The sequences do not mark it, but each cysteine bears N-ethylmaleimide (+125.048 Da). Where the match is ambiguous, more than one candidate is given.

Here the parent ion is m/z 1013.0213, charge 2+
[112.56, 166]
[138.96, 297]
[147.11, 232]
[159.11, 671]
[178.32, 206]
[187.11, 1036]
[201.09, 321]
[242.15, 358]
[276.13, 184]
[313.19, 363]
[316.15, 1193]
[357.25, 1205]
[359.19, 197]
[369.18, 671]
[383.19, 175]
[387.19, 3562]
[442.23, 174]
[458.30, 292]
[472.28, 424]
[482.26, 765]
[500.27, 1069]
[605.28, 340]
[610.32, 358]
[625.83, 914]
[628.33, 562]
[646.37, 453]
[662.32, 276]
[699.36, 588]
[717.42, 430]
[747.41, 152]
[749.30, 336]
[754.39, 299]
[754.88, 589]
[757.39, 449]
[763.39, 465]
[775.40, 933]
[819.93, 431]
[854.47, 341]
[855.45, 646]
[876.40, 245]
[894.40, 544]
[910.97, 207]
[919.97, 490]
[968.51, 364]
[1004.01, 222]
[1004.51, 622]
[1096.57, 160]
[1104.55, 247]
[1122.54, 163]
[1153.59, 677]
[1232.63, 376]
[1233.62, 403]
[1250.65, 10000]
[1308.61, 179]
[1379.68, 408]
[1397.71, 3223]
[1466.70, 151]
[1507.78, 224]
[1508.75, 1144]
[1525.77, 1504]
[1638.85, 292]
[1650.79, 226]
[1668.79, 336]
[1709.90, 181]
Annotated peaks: 147.11: y1; 357.25: y3; 458.30: y4; 646.37: y6; 717.42: y7; 854.47: y8; 968.51: y9; 1096.57: y10; 1153.59: y11; 1250.65: y12; 625.83: y12^2; 1397.71: y13; 699.36: y13^2; 1525.77: y14; 763.39: y14^2; 1638.85: y15; 819.93: y15^2; 1709.90: y16; 855.45: y16^2; 919.97: y17^2; 187.11: b2; 316.15: b3; 387.19: b4; 500.27: b5; 628.33: b6; 775.40: b7; 1308.61: b12; 1379.68: b13; 1466.70: b14; 1668.79: b16; 1232.63: y12-18; 1233.62: y12-17; 1507.78: y14-18; 1508.75: y14-17; 754.39: y14-18^2; 754.88: y14-17^2; 910.97: y17-18^2; 369.18: b4-18; 482.26: b5-18; 610.32: b6-18; 757.39: b7-18; 1650.79: b16-18; 159.11: a2; 359.19: a4; 472.28: a5; 1004.01: parent-18^2; 1004.51: parent-17^2; 201.09: internal EA; 242.15: internal IQ; 276.13: internal QF; 313.19: internal AIQ; 442.23: internal EAIQ; 605.28: internal PGQNHA
Likeliest peptide: SVEAIQFPGQNHASTTPLK
Certainty: near certain, 99%
Modifications: none | Calculated mass: 2024.0327 Da | Observed mass: 2024.028 Da

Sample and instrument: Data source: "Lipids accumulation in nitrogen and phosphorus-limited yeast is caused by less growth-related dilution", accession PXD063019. Species in the dataset: Yarrowia lipolytica and Rhodotorula toruloides. Enzyme: trypsin. Which fragmentation method? HCD.